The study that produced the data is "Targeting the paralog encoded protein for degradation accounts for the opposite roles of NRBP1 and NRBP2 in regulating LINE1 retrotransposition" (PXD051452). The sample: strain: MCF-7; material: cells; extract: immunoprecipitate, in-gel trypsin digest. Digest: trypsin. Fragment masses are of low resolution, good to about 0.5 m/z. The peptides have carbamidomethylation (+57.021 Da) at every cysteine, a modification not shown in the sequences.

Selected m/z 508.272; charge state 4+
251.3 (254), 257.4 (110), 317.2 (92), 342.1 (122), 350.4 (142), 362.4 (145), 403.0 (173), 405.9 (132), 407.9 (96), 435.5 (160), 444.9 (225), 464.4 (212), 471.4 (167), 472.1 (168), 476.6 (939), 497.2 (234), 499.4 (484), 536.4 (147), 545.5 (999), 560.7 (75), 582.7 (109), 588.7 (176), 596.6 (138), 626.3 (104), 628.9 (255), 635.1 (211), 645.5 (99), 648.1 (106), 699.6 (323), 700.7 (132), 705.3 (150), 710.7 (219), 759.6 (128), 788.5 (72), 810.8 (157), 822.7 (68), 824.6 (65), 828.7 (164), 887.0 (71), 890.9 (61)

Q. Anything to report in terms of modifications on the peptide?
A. The answer is no.

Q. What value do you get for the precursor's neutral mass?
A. Result 2029.059 Da; calc: (m/z − 1.00728) × 4.

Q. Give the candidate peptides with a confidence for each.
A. HLEELDKSHLEGELRPK (confidence 99%)

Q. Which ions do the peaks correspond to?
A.
251.3 b2
257.4 y4^2
350.4 y6^2
362.4 b3-H2O
444.9 b11^3
471.4 y8^2
476.6 b8^2
536.4 b9-H2O^2
545.5 b9^2
699.6 y6
700.7 y6 isotope
705.3 y12^2
759.6 b13^2
828.7 y7
890.9 y15^2

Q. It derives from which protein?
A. Nuclear receptor corepressor 2 (NCOR2, Q9Y618), residues 2070 to 2086.

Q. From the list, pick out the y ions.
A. y4, y6, y7, y8, y12 and y15.

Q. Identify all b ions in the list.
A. b2, b8, b9, b11 and b13.

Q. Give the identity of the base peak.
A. At m/z 545.5: b9^2, corresponding to the first 9 residues (HLEELDKSH), charge 2+.